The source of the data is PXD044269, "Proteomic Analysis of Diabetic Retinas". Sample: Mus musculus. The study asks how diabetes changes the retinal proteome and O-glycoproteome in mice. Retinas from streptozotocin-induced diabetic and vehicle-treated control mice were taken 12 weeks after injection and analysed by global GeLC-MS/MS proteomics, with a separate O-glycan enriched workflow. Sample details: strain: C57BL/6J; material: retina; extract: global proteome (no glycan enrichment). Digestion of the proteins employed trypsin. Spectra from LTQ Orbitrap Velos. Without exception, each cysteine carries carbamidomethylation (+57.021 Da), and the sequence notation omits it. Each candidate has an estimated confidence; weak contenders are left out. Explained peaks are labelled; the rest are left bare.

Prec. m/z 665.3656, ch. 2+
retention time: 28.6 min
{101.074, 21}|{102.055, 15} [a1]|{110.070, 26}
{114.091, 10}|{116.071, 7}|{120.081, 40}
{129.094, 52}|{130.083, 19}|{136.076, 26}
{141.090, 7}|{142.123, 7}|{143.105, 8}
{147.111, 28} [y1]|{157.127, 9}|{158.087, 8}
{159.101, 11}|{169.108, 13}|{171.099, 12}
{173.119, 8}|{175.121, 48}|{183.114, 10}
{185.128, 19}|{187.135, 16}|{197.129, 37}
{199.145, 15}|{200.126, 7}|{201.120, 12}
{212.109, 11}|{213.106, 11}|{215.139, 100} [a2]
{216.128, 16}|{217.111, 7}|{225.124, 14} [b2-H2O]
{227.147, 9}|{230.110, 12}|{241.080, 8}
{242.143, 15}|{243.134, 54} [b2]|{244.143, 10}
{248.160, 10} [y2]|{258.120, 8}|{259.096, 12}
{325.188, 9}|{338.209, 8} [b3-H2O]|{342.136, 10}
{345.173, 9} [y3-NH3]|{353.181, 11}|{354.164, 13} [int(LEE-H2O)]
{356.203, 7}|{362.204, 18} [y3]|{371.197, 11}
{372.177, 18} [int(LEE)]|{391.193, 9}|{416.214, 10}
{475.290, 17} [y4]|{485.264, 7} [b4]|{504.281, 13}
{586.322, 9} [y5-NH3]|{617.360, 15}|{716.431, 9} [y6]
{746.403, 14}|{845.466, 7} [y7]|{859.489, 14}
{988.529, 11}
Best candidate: EILEELQLNTK, 99%
PTMs: none | Formula: C58H100N14O21 | Theoretical neutral mass: 1328.7187 Da | Mass error: -1.6 ppm | Backbone bonds with an ion: 7 of 10 | Source protein: Recoverin (Rcvrn, P34057) | Protein positions: 12-22 | Protein's organism: Mus musculus